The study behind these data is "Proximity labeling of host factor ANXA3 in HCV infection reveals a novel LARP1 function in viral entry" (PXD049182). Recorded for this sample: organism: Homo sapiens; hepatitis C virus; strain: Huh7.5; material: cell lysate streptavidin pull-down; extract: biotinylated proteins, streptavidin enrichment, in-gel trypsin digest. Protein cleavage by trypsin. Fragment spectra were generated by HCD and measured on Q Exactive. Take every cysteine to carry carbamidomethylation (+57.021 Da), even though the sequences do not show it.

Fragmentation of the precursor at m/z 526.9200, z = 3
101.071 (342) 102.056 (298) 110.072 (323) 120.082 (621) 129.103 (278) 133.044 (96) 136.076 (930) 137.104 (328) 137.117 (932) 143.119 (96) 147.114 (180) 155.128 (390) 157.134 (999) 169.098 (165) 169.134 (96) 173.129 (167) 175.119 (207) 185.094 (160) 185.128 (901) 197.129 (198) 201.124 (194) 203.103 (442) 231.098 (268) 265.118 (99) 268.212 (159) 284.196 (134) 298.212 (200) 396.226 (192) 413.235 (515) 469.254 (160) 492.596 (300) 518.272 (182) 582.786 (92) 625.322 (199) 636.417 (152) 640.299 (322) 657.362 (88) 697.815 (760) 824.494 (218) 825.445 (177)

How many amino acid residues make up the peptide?
Length: 13 residues.

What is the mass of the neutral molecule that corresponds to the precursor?
Take the m/z, subtract 1.00728, multiply what remains by 3, and you get 1577.738 Da.

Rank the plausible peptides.
AIDDEEDR[Label:13C(6)15N(4)]FHGVR[Label:13C(6)15N(4)]
Match probability: 99%

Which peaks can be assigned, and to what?
y2 (284.196), y6++ (396.226), y8++ (518.272), y9++ (582.786), y10++ (640.299), b2 (185.128), b12++ (697.815), a2 (157.134), imm. E (102.056), imm. H (110.072), imm. F (120.082)

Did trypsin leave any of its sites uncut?
No.